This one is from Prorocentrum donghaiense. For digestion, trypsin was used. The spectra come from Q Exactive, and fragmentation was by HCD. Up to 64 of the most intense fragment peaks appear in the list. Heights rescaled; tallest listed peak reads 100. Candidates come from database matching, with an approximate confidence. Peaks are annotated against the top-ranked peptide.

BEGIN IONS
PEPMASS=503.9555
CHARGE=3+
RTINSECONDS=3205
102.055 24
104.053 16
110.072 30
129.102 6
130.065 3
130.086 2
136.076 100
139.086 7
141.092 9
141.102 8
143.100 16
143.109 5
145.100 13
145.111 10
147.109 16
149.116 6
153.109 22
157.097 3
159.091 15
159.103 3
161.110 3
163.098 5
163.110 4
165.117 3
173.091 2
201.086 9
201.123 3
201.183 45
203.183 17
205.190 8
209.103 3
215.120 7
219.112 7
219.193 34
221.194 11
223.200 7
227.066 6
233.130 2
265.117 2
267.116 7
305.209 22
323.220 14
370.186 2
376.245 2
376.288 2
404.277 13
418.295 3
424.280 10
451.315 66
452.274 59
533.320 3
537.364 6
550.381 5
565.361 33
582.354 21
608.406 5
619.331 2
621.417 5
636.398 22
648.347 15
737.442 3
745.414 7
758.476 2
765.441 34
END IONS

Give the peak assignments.
451.315 → y1
582.354 → y2
745.414 → y3
452.274 → b1
565.361 → b2
636.398 → b3
765.441 → b4
424.280 → a1
537.364 → a2
608.406 → a3
737.442 → a4
173.091 → AE-CO internal
201.086 → AE internal
102.055 → E immonium
104.053 → M immonium
136.076 → Y immonium
305.209 → intact tag

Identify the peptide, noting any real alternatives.
- [+304.2054]-FLAEYMK[+304.2054]	99%